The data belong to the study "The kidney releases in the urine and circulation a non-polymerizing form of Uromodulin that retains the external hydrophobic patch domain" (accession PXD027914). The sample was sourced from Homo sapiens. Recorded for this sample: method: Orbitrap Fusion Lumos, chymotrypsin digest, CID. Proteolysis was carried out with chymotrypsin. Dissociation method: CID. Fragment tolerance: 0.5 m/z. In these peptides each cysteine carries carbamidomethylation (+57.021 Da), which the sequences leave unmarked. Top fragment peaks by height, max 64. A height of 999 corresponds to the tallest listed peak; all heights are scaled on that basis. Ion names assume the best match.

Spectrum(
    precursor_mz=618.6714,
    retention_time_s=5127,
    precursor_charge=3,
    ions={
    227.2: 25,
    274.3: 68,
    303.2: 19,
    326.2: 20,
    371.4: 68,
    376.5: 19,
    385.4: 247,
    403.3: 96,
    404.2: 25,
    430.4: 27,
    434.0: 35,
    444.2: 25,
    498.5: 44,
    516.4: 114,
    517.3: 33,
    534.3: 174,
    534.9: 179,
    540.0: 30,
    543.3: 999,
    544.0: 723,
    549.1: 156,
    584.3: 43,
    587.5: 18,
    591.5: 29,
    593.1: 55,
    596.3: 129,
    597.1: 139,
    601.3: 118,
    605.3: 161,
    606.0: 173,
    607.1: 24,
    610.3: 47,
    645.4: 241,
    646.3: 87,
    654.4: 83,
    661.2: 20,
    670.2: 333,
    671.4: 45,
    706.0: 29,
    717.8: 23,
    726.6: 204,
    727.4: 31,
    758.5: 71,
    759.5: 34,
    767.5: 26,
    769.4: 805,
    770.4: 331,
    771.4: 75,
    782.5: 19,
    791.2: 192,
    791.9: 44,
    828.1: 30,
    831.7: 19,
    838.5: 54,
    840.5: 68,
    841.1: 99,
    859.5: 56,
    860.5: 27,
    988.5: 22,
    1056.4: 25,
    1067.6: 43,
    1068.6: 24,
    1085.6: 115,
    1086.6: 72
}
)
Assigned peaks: {"543.3": "y9²⁺", "769.4": "b7", "670.2": "b12²⁺ or b6", "770.4": "b7 isotope", "385.4": "b7²⁺", "645.4": "y5", "726.6": "b13²⁺", "791.2": "b14²⁺", "534.3": "y9-H2O²⁺", "605.3": "b11²⁺", "549.1": "b10²⁺", "596.3": "b11-H2O²⁺", "1085.6": "y9", "516.4": "y4", "403.3": "y3", "646.3": "y5 isotope", "1086.6": "y9 isotope", "758.5": "y6", "274.3": "y2", "840.5": "b15²⁺", "859.5": "y7", "593.1": "y10²⁺", "1067.6": "y9-H2O", "434.0": "b8²⁺", "759.5": "y6 isotope", "517.3": "y4 isotope", "706.0": "y12²⁺", "430.4": "y7²⁺", "860.5": "y7 isotope", "444.2": "b4", "404.2": "y3 isotope", "227.2": "b2-NH3", "988.5": "y8", "303.2": "a3"}
Suggested sequence: SRSLPEVPETIELEVR [99%]
PTMs: none
Elemental formula: C80H136N22O28
Theoretical neutral mass: 1852.9894 Da
Matched intensity: 69%
Cleavages seen: 11 of 15
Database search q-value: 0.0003
Protein: Basement membrane-specific heparan sulfate proteoglycan core protein (HSPG2, P98160)
Location: 4220-4235
Protein's organism: Homo sapiens
Neutral mass: 1852.992 Da
Specificity: one end was not made by the enzyme
Order not shown by the fragments: S1-L4, P5-E6